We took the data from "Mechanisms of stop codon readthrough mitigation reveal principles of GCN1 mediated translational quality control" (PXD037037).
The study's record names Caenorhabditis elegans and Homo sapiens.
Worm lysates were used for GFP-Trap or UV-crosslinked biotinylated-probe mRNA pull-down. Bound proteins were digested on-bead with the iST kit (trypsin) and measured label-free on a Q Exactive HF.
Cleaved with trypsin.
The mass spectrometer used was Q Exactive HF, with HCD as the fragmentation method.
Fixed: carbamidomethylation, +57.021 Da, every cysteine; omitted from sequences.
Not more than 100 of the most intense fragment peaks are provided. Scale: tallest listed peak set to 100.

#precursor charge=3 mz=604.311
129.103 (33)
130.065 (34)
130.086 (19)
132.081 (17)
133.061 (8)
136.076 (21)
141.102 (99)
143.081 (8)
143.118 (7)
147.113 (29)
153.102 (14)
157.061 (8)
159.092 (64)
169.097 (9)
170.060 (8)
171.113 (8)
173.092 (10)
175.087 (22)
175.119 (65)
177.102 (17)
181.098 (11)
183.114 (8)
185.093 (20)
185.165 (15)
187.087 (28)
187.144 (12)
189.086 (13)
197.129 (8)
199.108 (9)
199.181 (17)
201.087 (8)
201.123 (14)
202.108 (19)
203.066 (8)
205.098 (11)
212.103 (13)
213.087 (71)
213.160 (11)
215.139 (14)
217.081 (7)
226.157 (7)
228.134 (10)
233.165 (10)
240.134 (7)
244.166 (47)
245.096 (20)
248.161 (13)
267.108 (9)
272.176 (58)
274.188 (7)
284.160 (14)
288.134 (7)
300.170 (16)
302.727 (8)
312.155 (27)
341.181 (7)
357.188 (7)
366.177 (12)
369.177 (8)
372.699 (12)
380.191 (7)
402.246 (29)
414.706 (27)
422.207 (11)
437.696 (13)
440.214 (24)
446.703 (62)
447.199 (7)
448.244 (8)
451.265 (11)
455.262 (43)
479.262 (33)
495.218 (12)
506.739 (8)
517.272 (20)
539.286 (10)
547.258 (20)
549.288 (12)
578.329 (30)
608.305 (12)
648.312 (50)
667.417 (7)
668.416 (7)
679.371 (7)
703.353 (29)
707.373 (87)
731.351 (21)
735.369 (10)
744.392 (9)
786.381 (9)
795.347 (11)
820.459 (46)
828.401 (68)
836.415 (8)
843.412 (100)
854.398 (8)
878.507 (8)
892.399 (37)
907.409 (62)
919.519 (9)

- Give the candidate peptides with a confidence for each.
  VIEHVEIVPM(ox)TGWER - very strong, 99%

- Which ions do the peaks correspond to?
  159.092 -> imm. W | 175.119 -> y1+ | 185.165 -> a2+ | 213.160 -> b2+ | 240.134 -> b4++ | 366.177 -> internal EHV | 380.191 -> internal IEH | 414.706 -> y7-CH4SO++ | 437.696 -> y7-H2O++ | 446.703 -> y7++ | 451.265 -> b8-H2O++ | 479.262 -> b4+ | 495.218 -> internal EHVE | 547.258 -> y4+ | 578.329 -> b5+ | 648.312 -> y5+ | 707.373 -> b6+ | 731.351 -> y6-CH4SO+ | 735.369 -> y12++ | 795.347 -> y6+ | 820.459 -> b7+ | 828.401 -> y7-CH4SO+ | 892.399 -> y7+ | 919.519 -> b8+

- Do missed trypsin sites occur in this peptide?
  Count: 0.

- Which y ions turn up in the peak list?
  y1, y4, y5, y6, y7 and y12.

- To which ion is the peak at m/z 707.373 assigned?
  m/z 707.373 represents b6+, namely the first 6 residues (VIEHVE), charge 1+.

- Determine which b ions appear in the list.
  b2, b4, b5, b6, b7 and b8.